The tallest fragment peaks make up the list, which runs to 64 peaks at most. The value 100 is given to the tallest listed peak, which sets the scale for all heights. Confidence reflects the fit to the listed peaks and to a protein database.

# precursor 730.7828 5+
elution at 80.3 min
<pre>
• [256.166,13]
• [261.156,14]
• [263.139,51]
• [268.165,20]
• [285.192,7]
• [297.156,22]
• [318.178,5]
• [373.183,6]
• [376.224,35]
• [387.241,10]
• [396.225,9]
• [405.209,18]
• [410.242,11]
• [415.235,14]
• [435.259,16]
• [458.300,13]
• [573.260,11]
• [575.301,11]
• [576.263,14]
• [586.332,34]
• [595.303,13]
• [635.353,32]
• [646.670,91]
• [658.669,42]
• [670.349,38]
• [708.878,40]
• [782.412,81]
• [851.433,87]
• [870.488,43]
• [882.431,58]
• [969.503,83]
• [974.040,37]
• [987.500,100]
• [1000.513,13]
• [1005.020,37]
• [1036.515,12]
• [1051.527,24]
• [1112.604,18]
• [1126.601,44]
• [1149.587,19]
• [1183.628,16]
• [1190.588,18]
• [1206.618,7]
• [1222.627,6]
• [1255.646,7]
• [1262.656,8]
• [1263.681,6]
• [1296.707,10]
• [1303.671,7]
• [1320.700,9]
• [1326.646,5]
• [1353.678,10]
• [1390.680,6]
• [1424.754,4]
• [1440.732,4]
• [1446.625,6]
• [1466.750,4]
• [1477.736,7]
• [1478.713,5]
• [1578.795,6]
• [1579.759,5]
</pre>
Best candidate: RTDEATFSKIPIGFIPLGQTSSLSHTLFAESGNK
Match probability: 90%
Close rivals: none
Formula: C163H257N43O52 | Precursor error: -0.3 ppm | Matched intensity: 36% | Bonds covered: 16 of 33 | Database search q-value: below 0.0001 | Protein's organism: Mus musculus | Measured neutral mass: 3648.878 Da
Annotated peaks: 261.156: y2, 268.165: internal PIG, 318.178: y3, 373.183: b3, 396.225: internal PLGQ, 405.209: y4, 415.235: internal PIGF, 573.260: b5, 575.301: b10++, 658.669: y19+++, 708.878: b13++, 782.412: b14++, 882.431: y17++, 987.500: y19++, 1036.515: b9, 1149.587: b10, 1190.588: y11, 1303.671: y12, 1390.680: y13, 1477.736: y14, 1578.795: y15

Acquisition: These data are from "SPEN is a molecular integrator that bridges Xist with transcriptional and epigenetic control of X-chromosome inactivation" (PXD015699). The biological source of the sample is Mus musculus. Conditions of this sample: material: nuclear extract; extract: GFP-trap immunoprecipitate. Proteolysis was carried out with trypsin. Recorded with HCD fragmentation (instrument: Q Exactive HF-X).